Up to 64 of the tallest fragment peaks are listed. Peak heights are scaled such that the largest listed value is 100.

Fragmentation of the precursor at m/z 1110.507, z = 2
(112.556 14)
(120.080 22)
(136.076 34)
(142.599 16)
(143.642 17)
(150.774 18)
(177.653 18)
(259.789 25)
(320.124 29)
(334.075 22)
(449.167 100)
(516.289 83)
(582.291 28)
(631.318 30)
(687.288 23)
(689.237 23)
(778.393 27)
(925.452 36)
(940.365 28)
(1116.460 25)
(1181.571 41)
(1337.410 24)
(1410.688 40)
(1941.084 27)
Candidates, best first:
  [Acetyl]-YNEYAQEVQQFFDANGVR | toss-up, 40%
Assigned peaks: {"516.289": "y5", "631.318": "y6", "925.452": "y8", "1181.571": "y10", "320.124": "b2", "449.167": "b3", "940.365": "b7", "120.080": "imm(F)", "136.076": "imm(Y)"}

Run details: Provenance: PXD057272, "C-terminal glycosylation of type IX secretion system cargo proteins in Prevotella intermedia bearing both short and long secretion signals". Biological source: Prevotella intermedia ATCC 25611 = DSM 20706. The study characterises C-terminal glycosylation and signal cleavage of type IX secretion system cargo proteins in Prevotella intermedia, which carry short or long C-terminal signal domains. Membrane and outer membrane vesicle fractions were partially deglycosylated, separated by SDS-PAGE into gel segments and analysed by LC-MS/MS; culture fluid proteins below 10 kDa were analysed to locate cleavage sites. Recorded for this sample: strain: ATCC 25611; medium: brain-heart infusion and tryptic soy broth with hemin, vitamin K and cysteine; time: 24 h growth. Cleaved with trypsin. Note that the instrument was Orbitrap Fusion Lumos.